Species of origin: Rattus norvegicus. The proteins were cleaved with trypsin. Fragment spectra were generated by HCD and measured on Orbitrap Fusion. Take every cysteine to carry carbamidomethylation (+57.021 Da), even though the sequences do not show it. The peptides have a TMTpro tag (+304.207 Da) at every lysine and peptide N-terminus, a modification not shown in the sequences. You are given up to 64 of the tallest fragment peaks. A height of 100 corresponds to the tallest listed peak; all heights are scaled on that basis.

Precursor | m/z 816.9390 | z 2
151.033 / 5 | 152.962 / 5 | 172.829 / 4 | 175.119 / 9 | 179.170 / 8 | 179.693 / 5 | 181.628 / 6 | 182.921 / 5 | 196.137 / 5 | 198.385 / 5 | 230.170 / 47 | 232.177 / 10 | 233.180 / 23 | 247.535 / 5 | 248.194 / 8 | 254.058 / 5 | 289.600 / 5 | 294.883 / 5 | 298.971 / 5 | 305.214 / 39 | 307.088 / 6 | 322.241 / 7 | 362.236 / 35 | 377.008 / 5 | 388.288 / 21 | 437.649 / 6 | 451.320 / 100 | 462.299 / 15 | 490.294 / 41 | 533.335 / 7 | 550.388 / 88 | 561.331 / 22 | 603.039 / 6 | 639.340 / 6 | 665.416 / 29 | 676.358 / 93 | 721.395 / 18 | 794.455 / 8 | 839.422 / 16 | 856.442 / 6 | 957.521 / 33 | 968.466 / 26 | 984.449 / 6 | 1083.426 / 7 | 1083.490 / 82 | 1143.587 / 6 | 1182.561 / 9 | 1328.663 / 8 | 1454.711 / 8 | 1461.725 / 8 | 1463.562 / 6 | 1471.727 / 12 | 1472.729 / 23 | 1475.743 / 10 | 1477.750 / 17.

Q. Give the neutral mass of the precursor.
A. With 1.00728 as the proton mass, (m/z − 1.00728) × 2 = 1631.863 Da.

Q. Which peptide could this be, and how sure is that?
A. GQADYEDVK (prob. 99%)

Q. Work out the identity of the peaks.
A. 451.320: y1, 676.358: b4, 550.388: y2, 1083.490: b7, 490.294: b2, 305.214: tag ion, 362.236: b1, 957.521: y5, 665.416: y3, 968.466: b6, 561.331: b3, 839.422: b5, 462.299: a2, 1182.561: b8, 794.455: y4, 533.335: a3, 1143.587: y7

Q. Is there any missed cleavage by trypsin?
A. Missed cleavages: none.

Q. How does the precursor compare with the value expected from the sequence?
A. The error is -1.1 ppm, given a calculated m/z of 816.9399.